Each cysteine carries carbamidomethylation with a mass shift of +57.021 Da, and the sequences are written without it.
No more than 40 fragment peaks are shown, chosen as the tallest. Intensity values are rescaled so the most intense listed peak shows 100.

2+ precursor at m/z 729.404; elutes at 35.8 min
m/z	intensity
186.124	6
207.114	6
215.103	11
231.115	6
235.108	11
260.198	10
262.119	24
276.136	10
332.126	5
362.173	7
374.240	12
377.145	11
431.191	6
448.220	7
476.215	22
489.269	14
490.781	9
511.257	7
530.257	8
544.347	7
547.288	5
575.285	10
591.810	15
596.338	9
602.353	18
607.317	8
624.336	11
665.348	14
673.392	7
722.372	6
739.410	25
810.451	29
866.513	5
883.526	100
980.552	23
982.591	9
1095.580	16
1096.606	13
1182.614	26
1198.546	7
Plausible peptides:
- VDFNVPIENGIIK: firm, 99%
Elemental formula: C67H108N16O20
Calculated monoisotopic mass: 1456.7926 Da
Backbone bonds with an ion: 7 of 12
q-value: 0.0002
Residues whose order the peaks leave open: V1-D2, P6-I7, N9-I11, I12-K13
Ion assignments:
215.103 → b2
260.198 → y2
362.173 → b3
377.145 → DFN internal
448.220 → a4
476.215 → b4
544.347 → y5
547.288 → a5
575.285 → b5
624.336 → PIENGI internal
673.392 → y6
883.526 → y8
982.591 → y9

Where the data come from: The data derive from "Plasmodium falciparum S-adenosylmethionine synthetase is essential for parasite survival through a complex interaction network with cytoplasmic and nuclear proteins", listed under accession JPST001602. The sample: organism: Plasmodium falciparum; strain: NF54; extract: streptavidin pull-down of biotinylated proteins; method: nanoLC-MS/MS Orbitrap Exploris 480 DDA positive mode. Digestion: trypsin. The experiment used HCD for fragmentation.